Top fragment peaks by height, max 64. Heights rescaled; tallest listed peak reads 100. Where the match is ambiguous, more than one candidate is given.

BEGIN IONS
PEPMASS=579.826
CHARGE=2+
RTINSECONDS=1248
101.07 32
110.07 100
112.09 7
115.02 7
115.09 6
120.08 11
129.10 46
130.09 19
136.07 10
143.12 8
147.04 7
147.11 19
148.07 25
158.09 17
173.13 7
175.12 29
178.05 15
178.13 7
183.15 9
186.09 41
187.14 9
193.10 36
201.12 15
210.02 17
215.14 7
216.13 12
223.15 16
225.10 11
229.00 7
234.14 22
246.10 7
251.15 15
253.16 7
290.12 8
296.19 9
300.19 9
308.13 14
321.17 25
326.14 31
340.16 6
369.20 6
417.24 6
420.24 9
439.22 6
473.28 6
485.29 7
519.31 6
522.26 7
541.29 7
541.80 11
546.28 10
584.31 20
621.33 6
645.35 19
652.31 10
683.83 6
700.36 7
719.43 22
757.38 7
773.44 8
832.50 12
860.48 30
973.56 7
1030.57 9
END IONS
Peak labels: 175.12 y1+ | 417.24 y3+ | 546.28 y4+ | 645.35 y5+ | 773.44 y6+ | 860.48 y7+ | 973.56 y8+ | 1030.57 y9+ | 186.09 b2+ | 101.07 a1+ | 158.09 a2+ | 112.09 immonium R-NH3
Peptide call: (cam)-AGISKVEIER (very likely, 85%)
Chemical formula: C49H87N15O17
Calculated mass: 1157.6404 Da
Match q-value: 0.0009
Taxon: Streptomyces coelicolor
Neutral mass: 1157.637 Da
Probably co-isolated: TSHITVVVSSK/2 at m/z 579.33, with 147.11 y1+ | 234.14 y2+ | 321.17 y3+ | 326.14 b3+ | 420.24 y4+ | 439.22 b4+ | 519.31 y5+ | 719.43 y7+ | 832.50 y8+

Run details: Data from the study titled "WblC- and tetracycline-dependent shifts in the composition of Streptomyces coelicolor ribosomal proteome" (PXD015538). The sample is from Streptomyces coelicolor A3(2). Conditions of this sample: strain: A3(2); material: 70S ribosome fraction; genotype: wild type; treatment: untreated. Cleaved with trypsin. Instrument used: Q Exactive. Fragmentation used: HCD.